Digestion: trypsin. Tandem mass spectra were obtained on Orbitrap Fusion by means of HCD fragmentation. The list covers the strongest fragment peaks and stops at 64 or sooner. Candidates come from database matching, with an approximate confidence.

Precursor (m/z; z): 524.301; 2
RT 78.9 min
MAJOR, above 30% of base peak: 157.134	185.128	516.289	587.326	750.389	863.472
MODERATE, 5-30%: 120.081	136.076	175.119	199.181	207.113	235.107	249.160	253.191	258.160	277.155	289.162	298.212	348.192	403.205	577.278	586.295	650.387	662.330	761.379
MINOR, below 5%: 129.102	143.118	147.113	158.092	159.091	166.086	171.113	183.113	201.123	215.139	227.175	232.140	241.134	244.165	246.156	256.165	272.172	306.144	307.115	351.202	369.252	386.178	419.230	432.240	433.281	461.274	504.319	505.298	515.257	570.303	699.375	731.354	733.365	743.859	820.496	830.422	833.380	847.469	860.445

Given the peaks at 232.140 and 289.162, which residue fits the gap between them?
The gap equals 57.022 and corresponds to glycine (G), which has a residue mass of 57.021.

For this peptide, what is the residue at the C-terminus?
Arginine, R.

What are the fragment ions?
175.119 = y1 +R, 232.140 = y2 +G, 289.162 = y3 +G, 403.205 = y4 +N, 516.289 = y5 +I, 587.326 = y6 +A, 750.389 = y7 +Y, 863.472 = y8 +L, 432.240 = y8++, 185.128 = b2 +AL, 298.212 = b3 +L, 461.274 = b4 +Y, 158.092 = y1-NH3, 386.178 = y4-NH3, 570.303 = y6-NH3, 733.365 = y7-NH3, 157.134 = a2, 433.281 = a4, 199.181 = int(LL-CO), 207.113 = int(YA-CO), 227.175 = int(LL), 235.107 = int(YA), 249.160 = int(LY-CO), 277.155 = int(LY), 348.192 = int(LYA), 136.076 = Y immonium

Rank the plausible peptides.
* ALLYAINGGR, probability 0.99

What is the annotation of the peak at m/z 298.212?
m/z 298.212 = b3; the first 3 residues (ALL), charge 1+.